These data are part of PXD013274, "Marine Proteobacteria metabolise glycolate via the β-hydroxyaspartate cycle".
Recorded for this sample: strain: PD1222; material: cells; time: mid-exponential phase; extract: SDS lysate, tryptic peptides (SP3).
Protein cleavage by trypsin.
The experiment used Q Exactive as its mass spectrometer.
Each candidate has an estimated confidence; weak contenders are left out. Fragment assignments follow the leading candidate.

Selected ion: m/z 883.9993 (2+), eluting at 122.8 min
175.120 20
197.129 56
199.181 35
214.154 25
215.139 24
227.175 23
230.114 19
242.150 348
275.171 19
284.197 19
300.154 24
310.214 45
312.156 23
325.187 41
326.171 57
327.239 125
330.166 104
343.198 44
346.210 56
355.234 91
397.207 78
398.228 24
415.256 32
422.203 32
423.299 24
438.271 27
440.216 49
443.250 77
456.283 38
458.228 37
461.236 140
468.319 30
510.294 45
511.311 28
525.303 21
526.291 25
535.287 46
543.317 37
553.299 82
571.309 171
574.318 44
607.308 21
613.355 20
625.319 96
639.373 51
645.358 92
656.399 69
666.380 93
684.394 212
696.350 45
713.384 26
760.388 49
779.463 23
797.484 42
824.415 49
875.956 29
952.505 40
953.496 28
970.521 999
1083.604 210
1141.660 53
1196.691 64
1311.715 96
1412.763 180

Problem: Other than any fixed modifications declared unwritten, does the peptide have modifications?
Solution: Nope.

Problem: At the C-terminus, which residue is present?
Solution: Residue: lysine (K).

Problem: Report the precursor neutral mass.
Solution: 1765.984 Da, where the mass equals 2 times (m/z − 1.00728).

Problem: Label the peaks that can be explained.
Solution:
275.171: y2 +QK
346.210: y3 +A
461.236: y4 +D
574.318: y5 +I
645.358: y6 +A
760.388: y7 +D
970.521: y9 +PL
1083.604: y10 +I
1196.691: y11 +L
1311.715: y12 +D
1412.763: y13 +T
242.150: b3 +AGL
355.234: b4 +I
456.283: b5 +T
571.309: b6 +D
684.394: b7 +L
797.484: b8 +I
952.505: y9-H2O
953.496: y9-NH3
438.271: b5-H2O
553.299: b6-H2O
666.380: b7-H2O
779.463: b8-H2O
214.154: a3
327.239: a4
543.317: a6
656.399: a7
197.129: internal IT-H2O
199.181: internal LI-CO
215.139: internal IT
227.175: internal LI
284.197: internal GLI
300.154: internal LDA
312.156: internal ITD-H2O
326.171: internal PLD
330.166: internal ITD
397.207: internal PLDA
443.250: internal LITD
510.294: internal PLDAI
625.319: internal PLDAID

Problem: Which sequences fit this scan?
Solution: AGLITDLIPLDAIDAQK [almost certain]

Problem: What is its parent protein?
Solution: Replication protein, putative (Pden_2912, A1B652), residues 76 to 92.

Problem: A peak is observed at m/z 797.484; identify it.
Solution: m/z: 797.484 | Ion: b8 | Description: the first 8 residues (AGLITDLI), charge 1+

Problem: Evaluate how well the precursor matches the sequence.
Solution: Computed m/z 883.9986, giving +0.8 ppm error.